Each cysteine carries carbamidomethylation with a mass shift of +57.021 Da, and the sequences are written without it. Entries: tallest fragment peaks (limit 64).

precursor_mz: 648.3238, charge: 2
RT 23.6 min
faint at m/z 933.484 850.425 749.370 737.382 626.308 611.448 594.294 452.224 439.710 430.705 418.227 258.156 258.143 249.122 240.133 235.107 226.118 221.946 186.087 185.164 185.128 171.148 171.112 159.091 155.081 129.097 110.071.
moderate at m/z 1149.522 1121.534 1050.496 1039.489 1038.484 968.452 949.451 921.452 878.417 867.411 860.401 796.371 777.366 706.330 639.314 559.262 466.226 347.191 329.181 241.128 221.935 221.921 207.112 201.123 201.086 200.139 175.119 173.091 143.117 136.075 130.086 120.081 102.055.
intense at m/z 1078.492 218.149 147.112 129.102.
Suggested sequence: TRWDFATAEAK, 0.99
Monoisotopic mass: 1294.6306 Da
Matched intensity: 76%
Bonds covered: 8 of 10
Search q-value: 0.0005
Neutral mass: 1294.633 Da
Peak labels: 218.149 y2, 129.102 y1-H2O, 1078.492 b9, 147.112 y1, 130.086 y1-NH3, 949.451 b8, 777.366 b6, 1050.496 a9, 559.262 b4, 1149.522 b10, 102.055 Imm-E, 120.081 Imm-F, 878.417 b7, 329.181 y3-H2O, 1121.534 a10, 921.452 a8, 200.139 y2-H2O, 241.128 b2-NH3, 347.191 y3, 201.086 internal AE, 173.091 internal AT, 860.401 b7-H2O, 201.123 y2-NH3, 1039.489 y9 iso1, 466.226 b8-H2O^2+, 706.330 b5, 639.314 prec-H2O^2+, 1038.484 y9, 430.705 b7-H2O^2+, 159.091 Imm-W, 258.156 b2, 737.382 y7, 418.227 y4, 439.710 b7^2+, 155.081 internal AT-H2O, 749.370 a6

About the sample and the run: Experimental condition: organism: Homo sapiens; material: ancient dental calculus; protein fraction: insoluble (GuHCl). Protease for the digest: trypsin.